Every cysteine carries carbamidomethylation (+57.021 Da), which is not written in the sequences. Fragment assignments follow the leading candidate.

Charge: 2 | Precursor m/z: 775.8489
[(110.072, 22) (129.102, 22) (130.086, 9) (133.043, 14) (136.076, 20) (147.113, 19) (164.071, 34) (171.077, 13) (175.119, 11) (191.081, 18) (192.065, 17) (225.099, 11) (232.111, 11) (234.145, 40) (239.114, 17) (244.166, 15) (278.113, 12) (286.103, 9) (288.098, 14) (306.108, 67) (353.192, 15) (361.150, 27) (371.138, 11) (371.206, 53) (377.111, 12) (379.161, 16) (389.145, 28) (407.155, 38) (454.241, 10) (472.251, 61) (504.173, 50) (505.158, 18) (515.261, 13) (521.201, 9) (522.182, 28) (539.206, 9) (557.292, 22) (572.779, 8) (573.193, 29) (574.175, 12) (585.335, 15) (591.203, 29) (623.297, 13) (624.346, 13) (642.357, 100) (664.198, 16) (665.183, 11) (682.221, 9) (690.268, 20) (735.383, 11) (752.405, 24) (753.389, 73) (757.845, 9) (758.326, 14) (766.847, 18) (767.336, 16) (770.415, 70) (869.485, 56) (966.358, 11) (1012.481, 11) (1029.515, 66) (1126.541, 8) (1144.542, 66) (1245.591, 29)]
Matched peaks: 147.113 (y1), 234.145 (y2), 371.206 (y3), 472.251 (y4), 585.335 (y5), 642.357 (y6), 770.415 (y7), 869.485 (y8), 1029.515 (y9), 515.261 (y9++), 1144.542 (y10), 572.779 (y10++), 1245.591 (y11), 623.297 (y11++), 192.065 (b1), 306.108 (b2), 407.155 (b3), 522.182 (b4), 966.358 (b8), 129.102 (y1-H2O), 130.086 (y1-NH3), 353.192 (y3-H2O), 454.241 (y4-H2O), 624.346 (y6-H2O), 752.405 (y7-H2O), 753.389 (y7-NH3), 1012.481 (y9-NH3), 1126.541 (y10-H2O), 288.098 (b2-H2O), 389.145 (b3-H2O), 504.173 (b4-H2O), 505.158 (b4-NH3), 664.198 (b5-H2O), 665.183 (b5-NH3), 164.071 (a1), 278.113 (a2), 379.161 (a3), 766.847 (prec-H2O++), 767.336 (prec-NH3++), 225.099 (internal HS), 239.114 (internal TH), 377.111 (internal TDC), 110.072 (imm. H), 133.043 (imm. C(cam)), 136.076 (imm. Y)
Plausible peptides:
* (+27.99)-YNTDCVQGLTHSK	0.90
Mods: formylation on the N-terminus; Molecular formula: C64H99N19O24S; Calculated mass: 1549.6831 Da; Bond coverage: 12 of 12; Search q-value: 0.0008; From protein: Sodium/potassium-transporting ATPase subunit alpha-3 (Atp1a3, Q6PIC6); Measured neutral mass: 1549.683 Da

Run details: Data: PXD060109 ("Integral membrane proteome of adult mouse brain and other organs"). Species of origin: Mus musculus. Label-free quantitative proteomics of integral membrane fractions from brain and other organs of adult wild-type mice, used to compare the abundance of calcium transport systems (PMCA, NCX, SERCA) across tissues. There is one run per tissue. Experimental condition: genotype: wild type; material: forebrain; extract: integral membrane fraction (carbonate-extracted); time: adult. The enzyme used for digestion was trypsin.